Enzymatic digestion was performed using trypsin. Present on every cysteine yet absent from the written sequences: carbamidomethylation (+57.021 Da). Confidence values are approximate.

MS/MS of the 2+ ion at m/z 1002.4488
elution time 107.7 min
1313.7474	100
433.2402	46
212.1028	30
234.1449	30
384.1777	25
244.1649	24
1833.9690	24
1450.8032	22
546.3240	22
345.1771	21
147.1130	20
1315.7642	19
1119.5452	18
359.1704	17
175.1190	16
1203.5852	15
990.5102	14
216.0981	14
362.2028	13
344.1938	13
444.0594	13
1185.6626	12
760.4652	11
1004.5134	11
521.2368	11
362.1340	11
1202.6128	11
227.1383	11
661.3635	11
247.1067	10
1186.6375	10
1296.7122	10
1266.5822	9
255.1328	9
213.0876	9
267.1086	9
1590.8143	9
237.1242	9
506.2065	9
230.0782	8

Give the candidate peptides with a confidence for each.
YTDPNFM(ox)EDDTLLAQSK
Match probability: 99%

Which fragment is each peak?
433.2402 is y(4); 234.1449 is y(2); 546.3240 is y(5); 345.1771 is y(3)-NH3; 147.1130 is y(1); 1119.5452 is y(10); 359.1704 is internal PNF; 990.5102 is y(9); 362.2028 is y(3); 344.1938 is y(3)-H2O; 362.1340 is b(3)-H2O; 247.1067 is b(2)-H2O; 1266.5822 is y(11); 237.1242 is a(2); 506.2065 is internal PNFM(ox)

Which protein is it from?
Putative dynactin subunit 3 (Dynactin light chain p24) (A0A3Q0KML8), residues 68 to 84.

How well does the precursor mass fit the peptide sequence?
theoretical_mz=1002.4488; error=0.0 ppm.